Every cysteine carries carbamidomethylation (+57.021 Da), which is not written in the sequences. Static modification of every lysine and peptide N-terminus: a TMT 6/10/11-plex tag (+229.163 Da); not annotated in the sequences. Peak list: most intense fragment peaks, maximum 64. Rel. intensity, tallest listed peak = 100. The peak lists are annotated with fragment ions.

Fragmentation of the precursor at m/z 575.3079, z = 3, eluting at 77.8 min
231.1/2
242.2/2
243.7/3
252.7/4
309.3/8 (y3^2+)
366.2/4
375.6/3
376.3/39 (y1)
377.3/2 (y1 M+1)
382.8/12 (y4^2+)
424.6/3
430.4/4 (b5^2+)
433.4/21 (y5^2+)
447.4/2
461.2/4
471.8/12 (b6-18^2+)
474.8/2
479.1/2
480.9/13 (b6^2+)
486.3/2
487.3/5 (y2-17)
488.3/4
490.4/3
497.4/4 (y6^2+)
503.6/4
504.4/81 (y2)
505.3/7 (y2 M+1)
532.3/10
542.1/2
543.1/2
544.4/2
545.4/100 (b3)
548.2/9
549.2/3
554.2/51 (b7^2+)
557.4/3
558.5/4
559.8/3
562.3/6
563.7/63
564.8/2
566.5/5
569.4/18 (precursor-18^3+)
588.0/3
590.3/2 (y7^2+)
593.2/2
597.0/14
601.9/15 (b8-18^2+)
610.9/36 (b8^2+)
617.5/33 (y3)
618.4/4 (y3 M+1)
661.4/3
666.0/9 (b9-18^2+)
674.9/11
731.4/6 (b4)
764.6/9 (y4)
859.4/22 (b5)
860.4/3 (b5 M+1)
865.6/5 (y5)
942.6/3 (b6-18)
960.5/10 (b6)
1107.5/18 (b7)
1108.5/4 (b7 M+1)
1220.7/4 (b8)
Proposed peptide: EGEWQTM[Oxidation]IQK 99%
Molecular formula: C70[13C]8H124N16[15N]2O23S
Theoretical neutral mass: 1722.9017 Da
Mass error: +0.1 ppm
Species: Homo sapiens
Residues whose order the peaks leave open: E1-E3

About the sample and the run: Sample organism: Homo sapiens. Sample details: run type: fraction series; strain: Jurkat; material: cells; health: T-cell acute lymphoblastic leukemia cell line; time: 4 hours; tmt channels: vehicle (DMSO) x3, ALV1 1 µM, ALV2 1 µM; fraction: 20. Protein digestion was performed with trypsin. Instrument and fragmentation method: Orbitrap Fusion Lumos, CID. Fragment m/z values are accurate only to about 0.5.